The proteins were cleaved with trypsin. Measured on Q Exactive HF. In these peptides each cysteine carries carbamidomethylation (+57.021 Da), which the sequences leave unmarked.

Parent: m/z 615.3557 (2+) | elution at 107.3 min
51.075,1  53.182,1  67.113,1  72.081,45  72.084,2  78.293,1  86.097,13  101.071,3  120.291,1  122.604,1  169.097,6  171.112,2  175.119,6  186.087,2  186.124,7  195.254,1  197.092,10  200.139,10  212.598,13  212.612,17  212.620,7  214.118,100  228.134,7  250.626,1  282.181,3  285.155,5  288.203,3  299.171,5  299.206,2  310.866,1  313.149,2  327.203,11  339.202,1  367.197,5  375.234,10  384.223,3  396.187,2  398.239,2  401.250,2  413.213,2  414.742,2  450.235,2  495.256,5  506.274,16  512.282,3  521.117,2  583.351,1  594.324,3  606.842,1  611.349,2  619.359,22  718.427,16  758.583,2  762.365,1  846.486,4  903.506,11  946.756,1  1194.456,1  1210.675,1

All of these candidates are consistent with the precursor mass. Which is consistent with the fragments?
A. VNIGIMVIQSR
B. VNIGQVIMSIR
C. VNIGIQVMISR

Candidate B: VNIGQVIMSIR.

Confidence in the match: high
Annotated peaks:
175.119  y1
288.203  y2
375.234  y3
506.274  y4
619.359  y5
718.427  y6
846.486  y7
903.506  y8
214.118  b2
327.203  b3
384.223  b4
512.282  b5
611.349  b6
414.742  y7-H2O^2+
197.092  b2-NH3
367.197  b4-NH3
495.256  b5-NH3
594.324  b6-NH3
186.124  a2
299.206  a3
583.351  a6
606.842  precursor-NH3^2+
171.112  internal IG
186.087  internal GQ
200.139  internal NI-CO
228.134  internal NI
285.155  internal NIG
299.171  internal IGQ
398.239  internal IGQV
413.213  internal NIGQ
72.081  imm V
86.097  imm L/I
101.071  imm Q